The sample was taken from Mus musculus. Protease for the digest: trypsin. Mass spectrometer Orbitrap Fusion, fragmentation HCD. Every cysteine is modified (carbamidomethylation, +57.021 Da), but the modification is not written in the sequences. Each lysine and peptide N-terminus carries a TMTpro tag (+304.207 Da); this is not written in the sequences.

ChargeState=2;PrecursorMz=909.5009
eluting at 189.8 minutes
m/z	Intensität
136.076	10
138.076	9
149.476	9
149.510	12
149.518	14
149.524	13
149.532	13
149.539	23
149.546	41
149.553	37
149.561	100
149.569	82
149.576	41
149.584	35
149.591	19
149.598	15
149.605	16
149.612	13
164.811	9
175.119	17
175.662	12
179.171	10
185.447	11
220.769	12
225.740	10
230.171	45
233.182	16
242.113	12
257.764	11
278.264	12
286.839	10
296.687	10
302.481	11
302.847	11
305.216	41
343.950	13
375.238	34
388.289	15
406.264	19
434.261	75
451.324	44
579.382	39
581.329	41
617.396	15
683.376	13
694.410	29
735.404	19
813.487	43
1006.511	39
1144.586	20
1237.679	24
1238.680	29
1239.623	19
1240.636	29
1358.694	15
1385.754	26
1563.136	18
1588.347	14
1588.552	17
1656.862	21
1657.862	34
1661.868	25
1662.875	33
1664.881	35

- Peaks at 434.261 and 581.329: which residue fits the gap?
  Difference 147.068, in line with phenylalanine (F) (residue mass 147.068).

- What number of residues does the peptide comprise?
  It has 10 residues.

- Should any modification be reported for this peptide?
  Yes. On the peptide: deamidation on N8.

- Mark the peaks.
  y1+ +K = 451.32, y2+ +Q = 579.38, y3+ +N[Deamidated] = 694.41, y8+ = 1237.68, b1+ +E = 434.26, b2+ +F = 581.33, b4+ +PG = 735.40, b8+ = 1239.62, a1+ = 406.26, whole tag = 305.22, y8+ M+1 = 1238.68

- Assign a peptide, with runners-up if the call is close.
  EFPGFLEN[Deamidated]QK (confidence 0.99)

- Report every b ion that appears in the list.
  b1, b2, b4 and b8.

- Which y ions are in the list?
  y1, y2, y3 and y8.

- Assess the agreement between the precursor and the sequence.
  Compared with the calculated m/z (909.5001), the error amounts to +0.9 ppm.